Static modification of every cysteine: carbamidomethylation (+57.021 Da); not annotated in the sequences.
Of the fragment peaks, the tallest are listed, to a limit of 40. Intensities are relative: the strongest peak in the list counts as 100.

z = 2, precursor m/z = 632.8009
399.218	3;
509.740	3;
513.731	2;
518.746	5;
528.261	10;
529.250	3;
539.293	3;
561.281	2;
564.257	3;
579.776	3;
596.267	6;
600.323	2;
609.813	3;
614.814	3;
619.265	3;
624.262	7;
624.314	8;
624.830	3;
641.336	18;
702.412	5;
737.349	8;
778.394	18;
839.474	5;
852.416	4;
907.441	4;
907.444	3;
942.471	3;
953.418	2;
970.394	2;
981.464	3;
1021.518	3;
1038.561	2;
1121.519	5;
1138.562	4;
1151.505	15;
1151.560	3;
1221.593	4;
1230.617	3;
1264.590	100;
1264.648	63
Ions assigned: 399.218 = y3; 509.740 = y8-H2O(2+); 518.746 = y8(2+); 528.261 = y4; 596.267 = a5; 624.262 = b5; 624.314 = y5-NH3; 641.336 = y5; 737.349 = b6; 778.394 = y6; 907.441 = y7; 953.418 = b8; 1151.505 = y9; 1264.590 = p
Possible sequences:
  LDEEHLESHR 99%
Modifications: none
Chemical formula: C52H81N17O20
Precursor mass error: +2.3 ppm
Bond coverage: 8 of 9
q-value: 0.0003
From protein: PALM2-AKAP2 fusion protein (Pakap, O54931)
Residues: 450-459
Measured neutral mass: 1263.587 Da
Residues the ladder does not order: H9-R10

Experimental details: Taxon: Mus musculus. Cell lysis, YBX1 immunoprecipitation, SDS-PAGE, in-gel reduction (DTT), alkylation (iodoacetamide) and trypsin digestion, peptide extraction with acetonitrile/formic acid; LC-MS/MS on Q Exactive HF. Recorded for this sample: material: bone marrow myeloma cells; treatment: immunoprecipitation with anti-YBX1 antibody; extract: YBX1 immunoprecipitate, in-gel trypsin digest. The peptides result from digestion with trypsin. MS instrument: Q Exactive HF | fragmentation: CID.